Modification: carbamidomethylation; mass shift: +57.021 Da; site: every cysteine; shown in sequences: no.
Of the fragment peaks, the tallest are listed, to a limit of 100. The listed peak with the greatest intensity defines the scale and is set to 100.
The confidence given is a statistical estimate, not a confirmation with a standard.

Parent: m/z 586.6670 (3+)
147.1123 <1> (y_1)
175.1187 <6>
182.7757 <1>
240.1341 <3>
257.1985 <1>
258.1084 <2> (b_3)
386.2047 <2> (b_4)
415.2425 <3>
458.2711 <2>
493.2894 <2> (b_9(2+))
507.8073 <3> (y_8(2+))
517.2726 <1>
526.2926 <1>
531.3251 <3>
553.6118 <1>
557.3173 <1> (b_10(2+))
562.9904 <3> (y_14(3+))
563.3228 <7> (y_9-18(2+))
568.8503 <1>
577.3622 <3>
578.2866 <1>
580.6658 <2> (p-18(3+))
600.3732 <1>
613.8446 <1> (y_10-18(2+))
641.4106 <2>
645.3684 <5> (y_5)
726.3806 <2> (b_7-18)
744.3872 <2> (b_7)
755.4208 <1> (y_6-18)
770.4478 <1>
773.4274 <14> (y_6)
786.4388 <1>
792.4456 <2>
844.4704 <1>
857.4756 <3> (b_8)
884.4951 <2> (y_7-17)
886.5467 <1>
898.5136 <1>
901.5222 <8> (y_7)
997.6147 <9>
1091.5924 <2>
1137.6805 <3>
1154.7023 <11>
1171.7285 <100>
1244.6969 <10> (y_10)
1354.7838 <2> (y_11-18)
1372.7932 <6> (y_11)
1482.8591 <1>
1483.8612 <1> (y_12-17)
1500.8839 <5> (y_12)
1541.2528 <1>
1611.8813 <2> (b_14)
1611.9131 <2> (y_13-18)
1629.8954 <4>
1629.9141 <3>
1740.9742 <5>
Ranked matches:
- AGEKKTEIKQVRNEK (99%)
PTMs: none
Elemental formula: C74H132N24O25
Theoretical neutral mass: 1756.9795 Da
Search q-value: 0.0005
From protein: Vitellogenin-6 (vit-6, P18948)
Taxon: Caenorhabditis elegans
Observed mass: 1756.979 Da
Specificity: one end was not made by the enzyme
Stretches of unproven order: G2-E3, T6-E7, V11-E14

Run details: Taxonomy: Caenorhabditis elegans. Sample details: strain: syp-4::ha(ie29); gfp::cosa-1(meIs8); genotype: HA-tagged SYP-4, GFP-tagged COSA-1; material: meiotic nuclei from germline; time: young adult (48 hours after L1); medium: peptone-enriched nematode growth medium with E. coli OP50; treatment: bait: anti-HA antibody (SYP-4::HA); extract: anti-HA immunoprecipitation, in-gel digestion. Digestion enzyme: chymotrypsin.